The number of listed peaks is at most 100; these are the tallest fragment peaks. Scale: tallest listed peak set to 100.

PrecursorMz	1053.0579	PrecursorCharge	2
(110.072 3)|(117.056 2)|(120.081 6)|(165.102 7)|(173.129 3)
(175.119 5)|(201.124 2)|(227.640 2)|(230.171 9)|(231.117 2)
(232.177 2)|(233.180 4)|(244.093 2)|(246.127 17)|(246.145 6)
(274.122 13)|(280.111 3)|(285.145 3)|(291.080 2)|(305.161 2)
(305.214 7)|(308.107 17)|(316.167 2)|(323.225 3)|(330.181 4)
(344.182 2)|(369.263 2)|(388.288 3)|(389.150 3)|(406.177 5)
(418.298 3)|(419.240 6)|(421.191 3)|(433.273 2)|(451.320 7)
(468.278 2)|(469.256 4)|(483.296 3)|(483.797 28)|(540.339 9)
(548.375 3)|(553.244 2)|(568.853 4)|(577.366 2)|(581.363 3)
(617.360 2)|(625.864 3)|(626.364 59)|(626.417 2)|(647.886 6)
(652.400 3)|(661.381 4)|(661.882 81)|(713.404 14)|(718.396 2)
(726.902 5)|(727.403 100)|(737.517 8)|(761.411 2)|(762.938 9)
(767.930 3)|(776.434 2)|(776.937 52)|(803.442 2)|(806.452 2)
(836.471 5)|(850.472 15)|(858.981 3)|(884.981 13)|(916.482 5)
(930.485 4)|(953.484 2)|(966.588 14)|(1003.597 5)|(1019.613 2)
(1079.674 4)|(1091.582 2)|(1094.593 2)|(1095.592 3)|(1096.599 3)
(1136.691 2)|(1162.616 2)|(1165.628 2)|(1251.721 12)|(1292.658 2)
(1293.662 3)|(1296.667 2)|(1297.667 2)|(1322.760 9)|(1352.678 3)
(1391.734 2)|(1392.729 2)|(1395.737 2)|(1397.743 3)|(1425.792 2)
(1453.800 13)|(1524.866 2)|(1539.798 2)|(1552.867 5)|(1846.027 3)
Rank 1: (tmtpro)-K(tmtpro)NDIGDAMVFC(cam)LN - 0.99
Modified residues: a TMTpro tag on the N-terminus, a TMTpro tag on K1 and carbamidomethylation on C11
Elemental formula: C79[13C]14H151N19[15N]4O27S2
Monoisotopic mass: 2104.0942 Da
Mass error: +3.3 ppm
Intensity explained: 64%
Cleavages seen: 10 of 12
Organism: Homo sapiens
Residues the ladder does not order: N2-D3, L12-N13
Peak annotations: 120.081 -> Imm-F, 231.117 -> int. MV, 244.093 -> int. GDA, 246.127 -> int. C(cam)L-CO, 246.145 -> y2, 274.122 -> int. C(cam)L, 280.111 -> int. FC(cam)-CO, 305.214 -> cleaved tag, 308.107 -> int. FC(cam), 389.150 -> y3-NH3, 406.177 -> y3, 421.191 -> int. FC(cam)L, 553.244 -> y4, 617.360 -> b6-H2O 2+, 626.364 -> b6 2+, 661.882 -> b7 2+, 718.396 -> b8-H2O 2+, 727.403 -> b8 2+, 737.517 -> b1, 767.930 -> b9-H2O 2+, 776.937 -> b9 2+, 850.472 -> b10 2+, 930.485 -> b11 2+, 966.588 -> b3, 1079.674 -> b4, 1136.691 -> b5, 1251.721 -> b6, 1322.760 -> b7, 1453.800 -> b8, 1524.866 -> a9, 1552.867 -> b9

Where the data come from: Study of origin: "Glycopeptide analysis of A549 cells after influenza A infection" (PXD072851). The sample: organism: Homo sapiens; influenza A virus; strain: A549; material: cells; fraction: F13. Protease for the digest: trypsin. Method used for fragmentation: HCD.